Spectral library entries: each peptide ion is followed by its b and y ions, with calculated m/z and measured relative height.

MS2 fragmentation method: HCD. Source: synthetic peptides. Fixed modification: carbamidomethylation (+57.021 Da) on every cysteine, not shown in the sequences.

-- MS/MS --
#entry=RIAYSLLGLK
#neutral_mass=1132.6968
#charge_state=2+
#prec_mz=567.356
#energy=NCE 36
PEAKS
147.113|0.59 "y1"
260.197|0.19 "y2"
270.192|0.01 "b2"
296.166|0.01 "b5(2+)"
317.218|0.34 "y3"
341.230|0.02 "b3"
352.708|0.02 "b6(2+)"
409.250|0.03 "b7(2+)"
430.302|0.12 "y4"
437.761|0.02 "b8(2+)"
494.303|0.01 "b9(2+)"
504.293|0.04 "b4"
543.386|0.02 "y5"
591.325|0.23 "b5"
630.419|0.03 "y6"
704.409|0.71 "b6"
793.482|0.02 "y7"
817.493|0.22 "b7"
864.519|0.04 "y8"
874.515|1.00 "b8"
977.603|0.02 "y9"
987.599|0.20 "b9"

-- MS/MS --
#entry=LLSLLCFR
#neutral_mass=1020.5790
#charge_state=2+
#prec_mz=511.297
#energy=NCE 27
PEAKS
175.119|0.01 "y1"
227.175|0.22 "b2"
298.155|0.01 "y4(2+)"
314.207|0.07 "b3"
322.187|0.02 "y2"
354.697|0.01 "y5(2+)"
398.213|0.01 "y6(2+)"
427.292|0.02 "b4"
454.755|0.02 "y7(2+)"
482.218|0.11 "y3"
540.376|0.01 "b5"
595.302|0.21 "y4"
708.386|0.12 "y5"
795.418|1.00 "y6"
908.502|0.08 "y7"

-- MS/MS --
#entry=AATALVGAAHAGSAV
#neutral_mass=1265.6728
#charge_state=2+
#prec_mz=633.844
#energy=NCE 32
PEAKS
118.086|0.04 "y1"
143.081|0.13 "b2"
189.123|0.05 "y2"
244.129|0.31 "b3"
276.155|0.01 "y3"
315.166|0.41 "b4"
404.214|0.03 "y5"
420.222|0.01 "y10(2+)"
428.250|0.35 "b5"
476.764|0.01 "y11(2+)"
527.319|0.05 "b6"
541.273|0.28 "y6"
584.340|0.02 "b7"
612.310|0.15 "y7"
655.377|0.01 "b8"
683.347|0.12 "y8"
726.414|0.01 "b9"
740.369|1.00 "y9"
839.437|0.69 "y10"
863.473|0.01 "b10"
934.510|0.03 "b11"
952.521|0.28 "y11"
991.532|0.01 "b12"
1023.558|0.11 "y12"
1078.564|0.01 "b13"
1124.606|0.03 "y13"
1149.601|0.01 "b14"

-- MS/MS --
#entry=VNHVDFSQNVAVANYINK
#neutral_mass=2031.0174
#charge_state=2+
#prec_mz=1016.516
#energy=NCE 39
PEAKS
147.113|0.10 "y1"
214.119|0.06 "b2"
261.156|0.51 "y2"
351.178|1.00 "b3"
374.240|0.15 "y3"
450.246|0.17 "b4"
521.241|0.13 "b9(2+)"
537.303|0.09 "y4"
565.273|0.19 "b5"
570.775|0.09 "b10(2+)"
606.294|0.04 "b11(2+)"
651.346|0.07 "y5"
712.341|0.13 "b6"
722.383|0.12 "y6"
799.373|0.06 "b7"
821.452|0.04 "y7"
892.489|0.05 "y8"
927.432|0.12 "b8"
1041.475|0.23 "b9"
1140.543|0.10 "b10"
1211.580|0.11 "b11"
1310.649|0.03 "b12"

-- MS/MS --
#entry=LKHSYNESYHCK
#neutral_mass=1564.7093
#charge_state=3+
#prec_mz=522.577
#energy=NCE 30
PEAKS
147.113|0.08 "y1"
242.186|0.17 "b2"
307.143|0.33 "y2"
347.652|0.11 "y5(2+)"
436.717|0.06 "b7(2+)"
444.202|0.39 "y3"
550.727|0.08 "y8(2+)"
594.243|0.18 "y9(2+)"
607.266|0.19 "y4"
662.772|1.00 "y10(2+)"
694.298|0.35 "y5"
937.383|0.08 "y7"
1187.479|0.09 "y9"